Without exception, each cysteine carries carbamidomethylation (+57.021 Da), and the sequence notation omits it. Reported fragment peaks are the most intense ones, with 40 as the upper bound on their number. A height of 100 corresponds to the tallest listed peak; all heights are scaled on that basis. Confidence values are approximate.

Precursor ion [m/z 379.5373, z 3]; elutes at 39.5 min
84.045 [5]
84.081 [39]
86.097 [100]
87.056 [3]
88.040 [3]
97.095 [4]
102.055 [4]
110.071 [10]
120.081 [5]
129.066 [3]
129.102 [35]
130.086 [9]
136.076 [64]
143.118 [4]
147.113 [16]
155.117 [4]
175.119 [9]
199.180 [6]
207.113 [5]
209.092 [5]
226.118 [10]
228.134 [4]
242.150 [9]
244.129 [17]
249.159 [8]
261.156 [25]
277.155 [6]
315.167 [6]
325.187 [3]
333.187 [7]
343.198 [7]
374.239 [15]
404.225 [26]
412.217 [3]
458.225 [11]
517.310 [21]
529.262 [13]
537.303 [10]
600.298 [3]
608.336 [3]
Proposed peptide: KDVDAAYLNK
Match confidence: near certain
Mods: none
Monoisotopic mass: 1135.5873 Da
Bonds covered: 8 of 9
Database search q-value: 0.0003
Precursor neutral mass: 1135.590 Da
Order not fixed by the main ion series: K1-D2
Ions assigned: 147.113 -> y1; 261.156 -> y2; 374.239 -> y3; 537.303 -> y4; 608.336 -> y5; 244.129 -> b2; 343.198 -> b3; 458.225 -> b4; 529.262 -> b5; 600.298 -> b6; 129.102 -> y1-H2O; 130.086 -> y1-NH3; 226.118 -> b2-H2O; 325.187 -> b3-H2O; 228.134 -> LN internal; 249.159 -> YL-CO internal; 277.155 -> YL internal; 84.081 -> immonium K-NH3; 86.097 -> immonium L/I; 87.056 -> immonium N; 88.040 -> immonium D; 136.076 -> immonium Y

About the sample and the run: Conditions of this sample: material: archaeological vase residue (pulverized pottery); extract: SDS digest with trypsin (S-Trap). Peptides were generated by digestion with trypsin. Spectra from Q Exactive Plus, fragmentation method HCD.